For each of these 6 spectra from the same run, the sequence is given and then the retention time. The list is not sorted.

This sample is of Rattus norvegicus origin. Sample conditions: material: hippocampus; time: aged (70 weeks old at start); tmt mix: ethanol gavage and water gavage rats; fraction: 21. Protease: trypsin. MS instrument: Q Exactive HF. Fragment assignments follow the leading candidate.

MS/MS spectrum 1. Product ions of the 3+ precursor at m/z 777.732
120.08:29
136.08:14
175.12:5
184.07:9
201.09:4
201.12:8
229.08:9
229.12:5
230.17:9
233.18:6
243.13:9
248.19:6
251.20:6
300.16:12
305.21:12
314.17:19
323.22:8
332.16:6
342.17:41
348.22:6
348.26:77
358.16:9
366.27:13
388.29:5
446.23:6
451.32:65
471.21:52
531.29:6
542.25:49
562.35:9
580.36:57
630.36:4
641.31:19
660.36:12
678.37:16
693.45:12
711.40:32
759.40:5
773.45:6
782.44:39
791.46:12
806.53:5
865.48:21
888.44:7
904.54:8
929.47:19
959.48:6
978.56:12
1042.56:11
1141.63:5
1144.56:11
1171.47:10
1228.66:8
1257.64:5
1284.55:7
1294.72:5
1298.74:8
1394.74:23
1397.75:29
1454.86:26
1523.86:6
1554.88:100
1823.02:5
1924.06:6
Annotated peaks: y1 451.32; y2 580.36; y3 711.40; y4 782.44; y5 929.47; y6 1042.56; b2 229.08; b3 342.17; b4 471.21; b5 542.25; b6 641.31; y2-H2O 562.35; y5-CH4SO 865.48; y6-CH4SO 978.56; y7-CH4SO 1141.63; y8-CH4SO 1228.66; a2 201.09; a3 314.17; int(DL-CO) 201.12; int(DL) 229.12; int(LE) 243.13; int(EAV) 300.16; int(LM[Oxidation]A) 332.16; int(DLE) 358.16; Imm-Y 136.08; intact tag 305.21
Potential peptides:
* [Acetyl]-ADLEAVLADVSYLM[Oxidation]AMEK[TMTpro]	99%
Retention time: 108.2 min

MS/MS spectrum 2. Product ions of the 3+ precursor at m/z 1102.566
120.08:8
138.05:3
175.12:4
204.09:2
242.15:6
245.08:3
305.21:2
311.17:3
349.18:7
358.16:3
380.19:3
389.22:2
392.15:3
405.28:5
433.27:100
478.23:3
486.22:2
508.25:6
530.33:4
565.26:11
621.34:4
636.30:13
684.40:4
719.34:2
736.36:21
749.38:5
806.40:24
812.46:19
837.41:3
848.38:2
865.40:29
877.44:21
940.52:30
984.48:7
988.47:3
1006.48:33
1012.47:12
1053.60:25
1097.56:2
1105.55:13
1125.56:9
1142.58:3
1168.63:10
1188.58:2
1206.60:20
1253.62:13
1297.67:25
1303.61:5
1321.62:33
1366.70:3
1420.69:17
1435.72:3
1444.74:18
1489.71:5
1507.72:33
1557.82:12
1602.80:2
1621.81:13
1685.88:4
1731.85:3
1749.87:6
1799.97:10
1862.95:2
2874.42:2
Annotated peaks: y1 175.12; y3 349.18; y4 478.23; y5 565.26; y6 636.30; y7 749.38; y8 806.40; y9 877.44; y10 1006.48; y11 1105.55; y12 1206.60; y13 1321.62; y14 1420.69; y15 1507.72; b1 433.27; b2 530.33; b4 684.40; b5 812.46; b6 940.52; b7 1053.60; b8 1168.63; b9 1297.67; b10 1444.74; b11 1557.82; b12 1685.88; y10-H2O 988.47; y12-H2O 1188.58; y13-H2O 1303.61; y15-H2O 1489.71; y16-H2O 1602.80; y17-NH3 1731.85; a1 405.28; int(QL) 242.15; int(DE) 245.08; int(LDE) 358.16; int(PPGQ) 380.19; int(FLQ) 389.22; int(DEF) 392.15; int(QLDE) 486.22; int(PPGQQ) 508.25; int(PPGQQL) 621.34; Imm-F 120.08; intact tag 305.21
Potential peptides:
* [TMTpro]-QPPGQQLDEFLQLSVDTVEAGLASESSR	99%
Retention time: 106.3 min

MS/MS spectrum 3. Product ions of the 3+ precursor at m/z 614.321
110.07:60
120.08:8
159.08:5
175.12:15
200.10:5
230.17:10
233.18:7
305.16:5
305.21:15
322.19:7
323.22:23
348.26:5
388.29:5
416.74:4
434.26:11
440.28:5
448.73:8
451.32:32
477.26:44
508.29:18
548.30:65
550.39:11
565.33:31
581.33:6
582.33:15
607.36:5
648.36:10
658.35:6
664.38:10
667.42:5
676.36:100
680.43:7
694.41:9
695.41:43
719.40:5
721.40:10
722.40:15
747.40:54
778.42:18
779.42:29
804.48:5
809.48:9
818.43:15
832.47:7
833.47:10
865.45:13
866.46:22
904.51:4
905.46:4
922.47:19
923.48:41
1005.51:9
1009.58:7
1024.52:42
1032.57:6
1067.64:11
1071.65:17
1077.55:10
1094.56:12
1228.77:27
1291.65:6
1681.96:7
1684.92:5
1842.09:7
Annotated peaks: y1 175.12; y2 322.19; y4 508.29; y5 607.36; y6 664.38; y7 721.40; y8 778.42; y9 865.45; y10 922.47; y12 1094.56; b2 477.26; b3 548.30; b4 676.36; b5 747.40; b6 818.43; y2-NH3 305.16; y11-H2O 1005.51; b4-H2O 658.35; a4 648.36; a5 719.40; int(TG) 159.08; int(AQ) 200.10; Imm-F 120.08; intact tag 305.21
Potential peptides:
* [TMTpro]-GDAQAATGSGGGVSVFR	99%
Retention time: 47.8 min

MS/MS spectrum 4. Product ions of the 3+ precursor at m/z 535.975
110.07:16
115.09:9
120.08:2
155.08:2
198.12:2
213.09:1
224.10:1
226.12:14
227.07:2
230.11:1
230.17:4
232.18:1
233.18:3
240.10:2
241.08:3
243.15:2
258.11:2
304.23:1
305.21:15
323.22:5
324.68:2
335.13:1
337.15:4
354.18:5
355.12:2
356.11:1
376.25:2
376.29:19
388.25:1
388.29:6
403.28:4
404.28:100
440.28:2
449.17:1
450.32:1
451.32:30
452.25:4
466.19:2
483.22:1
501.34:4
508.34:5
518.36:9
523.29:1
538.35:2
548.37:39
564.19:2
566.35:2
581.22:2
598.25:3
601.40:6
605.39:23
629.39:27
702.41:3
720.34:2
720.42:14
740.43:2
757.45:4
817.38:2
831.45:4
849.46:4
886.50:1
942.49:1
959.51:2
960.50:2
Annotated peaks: y1 451.32; y2 548.37; y3 605.39; y4 720.42; y5 849.46; b1 404.28; b2 501.34; b3 629.39; b4 757.45; b5 886.50; y4-H2O 702.41; y5-H2O 831.45; y6-H2O 959.51; y6-NH3 960.50; b4-NH3 740.43; a1 376.29; a3 601.40; int(GP) 155.08; int(PQ-CO) 198.12; int(PQ) 226.12; int(QE-CO) 230.11; int(QE-H2O) 240.10; int(QE) 258.11; int(PQQ) 354.18; int(PQQE) 483.22; int(PQQED) 598.25; intact tag 305.21
Potential peptides:
* [TMTpro]-VPQQEDGPK[TMTpro]	99%
Retention time: 36.8 min

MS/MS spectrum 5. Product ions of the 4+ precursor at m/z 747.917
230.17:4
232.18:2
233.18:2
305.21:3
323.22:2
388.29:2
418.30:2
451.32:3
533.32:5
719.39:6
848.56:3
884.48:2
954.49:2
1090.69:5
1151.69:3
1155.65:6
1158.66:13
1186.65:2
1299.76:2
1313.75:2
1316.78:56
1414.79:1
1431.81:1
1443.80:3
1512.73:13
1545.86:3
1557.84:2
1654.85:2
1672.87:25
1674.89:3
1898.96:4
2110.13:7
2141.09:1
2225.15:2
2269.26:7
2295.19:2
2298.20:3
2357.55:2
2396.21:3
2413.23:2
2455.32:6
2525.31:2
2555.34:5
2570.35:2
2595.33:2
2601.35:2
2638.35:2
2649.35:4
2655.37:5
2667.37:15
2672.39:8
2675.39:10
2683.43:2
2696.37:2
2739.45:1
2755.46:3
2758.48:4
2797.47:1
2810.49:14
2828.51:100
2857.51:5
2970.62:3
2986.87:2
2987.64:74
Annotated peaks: y1 451.32; y4 848.56; y6 1090.69; y8 1316.78; y9 1431.81; y10 1545.86; y11 1674.89; b1 418.30; b2 533.32; b4 719.39; b5 1151.69; b7 1443.80; b8 1557.84; b9 1672.87; b11 1898.96; b13 2141.09; y8-NH3 1299.76; y9-NH3 1414.79; b9-H2O 1654.85; intact tag 305.21
Potential peptides:
* [TMTpro]-LDADK[TMTpro]YENDPELEQIRK[TMTpro]	99%
Retention time: 58.1 min

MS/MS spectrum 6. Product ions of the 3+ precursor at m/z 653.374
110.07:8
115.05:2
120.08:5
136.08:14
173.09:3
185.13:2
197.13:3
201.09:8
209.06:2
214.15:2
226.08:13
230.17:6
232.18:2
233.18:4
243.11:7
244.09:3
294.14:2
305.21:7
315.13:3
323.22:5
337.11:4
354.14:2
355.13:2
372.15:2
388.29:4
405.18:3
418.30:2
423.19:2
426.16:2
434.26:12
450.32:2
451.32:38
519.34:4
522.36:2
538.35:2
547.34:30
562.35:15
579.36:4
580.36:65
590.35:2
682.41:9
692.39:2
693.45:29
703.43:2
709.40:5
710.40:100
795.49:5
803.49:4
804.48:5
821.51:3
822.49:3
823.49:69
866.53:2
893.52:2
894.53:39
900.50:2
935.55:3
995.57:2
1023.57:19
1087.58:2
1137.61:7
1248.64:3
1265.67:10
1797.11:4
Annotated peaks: y1 451.32; y2 580.36; y3 693.45; y4 821.51; y5 935.55; b1 434.26; b2 547.34; b3 710.40; b4 823.49; b5 894.53; b6 1023.57; b7 1137.61; b8 1265.67; y2-H2O 562.35; y4-H2O 803.49; y4-NH3 804.48; b3-H2O 692.39; b8-NH3 1248.64; a2 519.34; a3 682.41; a4 795.49; a5 866.53; a6 995.57; int(AE-CO) 173.09; int(LA) 185.13; int(AE) 201.09; int(EN-H2O) 226.08; int(NQ) 243.11; int(EN) 244.09; int(AEN) 315.13; int(ENQ-H2O) 354.14; int(ENQ) 372.15; Imm-Y 136.08; intact tag 305.21
Potential peptides:
* [TMTpro]-ELYLAENQIEK[TMTpro]	99%
Retention time: 70.0 min